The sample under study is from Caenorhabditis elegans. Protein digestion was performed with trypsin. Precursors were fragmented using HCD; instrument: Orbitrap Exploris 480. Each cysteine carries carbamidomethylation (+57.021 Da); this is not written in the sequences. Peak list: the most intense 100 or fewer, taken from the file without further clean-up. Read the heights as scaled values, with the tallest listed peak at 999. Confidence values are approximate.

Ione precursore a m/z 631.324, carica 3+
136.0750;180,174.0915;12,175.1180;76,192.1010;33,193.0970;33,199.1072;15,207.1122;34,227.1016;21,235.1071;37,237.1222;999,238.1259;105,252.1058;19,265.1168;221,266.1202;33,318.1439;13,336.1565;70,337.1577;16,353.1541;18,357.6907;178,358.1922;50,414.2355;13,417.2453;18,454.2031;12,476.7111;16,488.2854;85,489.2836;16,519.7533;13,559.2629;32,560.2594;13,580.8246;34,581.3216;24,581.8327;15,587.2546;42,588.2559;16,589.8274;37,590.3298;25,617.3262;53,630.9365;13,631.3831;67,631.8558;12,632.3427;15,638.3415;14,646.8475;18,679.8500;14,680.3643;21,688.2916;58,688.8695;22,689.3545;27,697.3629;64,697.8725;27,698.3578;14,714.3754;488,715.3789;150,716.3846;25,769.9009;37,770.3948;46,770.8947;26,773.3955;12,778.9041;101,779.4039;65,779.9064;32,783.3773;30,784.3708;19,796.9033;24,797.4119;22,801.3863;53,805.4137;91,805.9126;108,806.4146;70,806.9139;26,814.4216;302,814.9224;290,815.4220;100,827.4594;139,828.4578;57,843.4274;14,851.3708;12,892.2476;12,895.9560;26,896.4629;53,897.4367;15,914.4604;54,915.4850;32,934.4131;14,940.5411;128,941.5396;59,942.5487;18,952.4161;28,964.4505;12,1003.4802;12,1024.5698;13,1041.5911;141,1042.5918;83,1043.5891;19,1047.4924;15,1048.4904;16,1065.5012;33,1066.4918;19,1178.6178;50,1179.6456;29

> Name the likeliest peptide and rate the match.
TYAYTNHTLLPEALER
Probability correct: 99%
Next best: -

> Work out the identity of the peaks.
175.1180 (y1 +R) | 417.2453 (y3 +LE) | 488.2854 (y4 +A) | 617.3262 (y5 +E) | 714.3754 (y6 +P) | 357.6907 (y6²⁺) | 827.4594 (y7 +L) | 414.2355 (y7²⁺) | 940.5411 (y8 +L) | 1041.5911 (y9 +T) | 589.8274 (y10²⁺ +H) | 646.8475 (y11²⁺ +N) | 697.3629 (y12²⁺ +T) | 778.9041 (y13²⁺ +Y) | 814.4216 (y14²⁺ +A) | 895.9560 (y15²⁺ +Y) | 265.1168 (b2 +TY) | 336.1565 (b3 +A) | 851.3708 (b7) | 952.4161 (b8 +T) | 476.7111 (b8²⁺) | 1065.5012 (b9 +L) | 1024.5698 (y9-NH3) | 580.8246 (y10-H2O²⁺) | 638.3415 (y11-NH3²⁺) | 688.8695 (y12-NH3²⁺) | 769.9009 (y13-H2O²⁺) | 770.3948 (y13-NH3²⁺) | 805.4137 (y14-H2O²⁺) | 805.9126 (y14-NH3²⁺) | 318.1439 (b3-H2O) | 934.4131 (b8-H2O) | 1047.4924 (b9-H2O) | 237.1222 (a2) | 199.1072 (int PE-CO) | 207.1122 (int YA-CO) | 227.1016 (int PE) | 235.1071 (int YA) | 353.1541 (int TNH) | 454.2031 (int TNHT) | 136.0750 (imm Y) | 238.1259 (a2+i) | 266.1202 (b2+i) | 337.1577 (b3+i) | 358.1922 (y6²⁺+i) | 581.3216 (y10-H2O²⁺+i) | 590.3298 (y10²⁺+i) | 715.3789 (y6+i) | 716.3846 (y6+2i) | 770.8947 (y13-NH3²⁺+i) | 779.4039 (y13²⁺+i) | 779.9064 (y13²⁺+2i) | 806.4146 (y14-NH3²⁺+i) | 806.9139 (y14-NH3²⁺+2i) | 814.9224 (y14²⁺+i) | 815.4220 (y14²⁺+2i) | 828.4578 (y7+i) | 896.4629 (y15²⁺+i) | 941.5396 (y8+i) | 942.5487 (y8+2i) | 1042.5918 (y9+i) | 1043.5891 (y9+2i) | 1048.4904 (b9-H2O+i)

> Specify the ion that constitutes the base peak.
Assignment for m/z 237.1222: a2, i.e. the first 2 residues (TY), charge 1+, minus CO.

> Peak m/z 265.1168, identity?
Ion: b2. m/z: 265.1168. Corresponds to the first 2 residues (TY), charge 1+.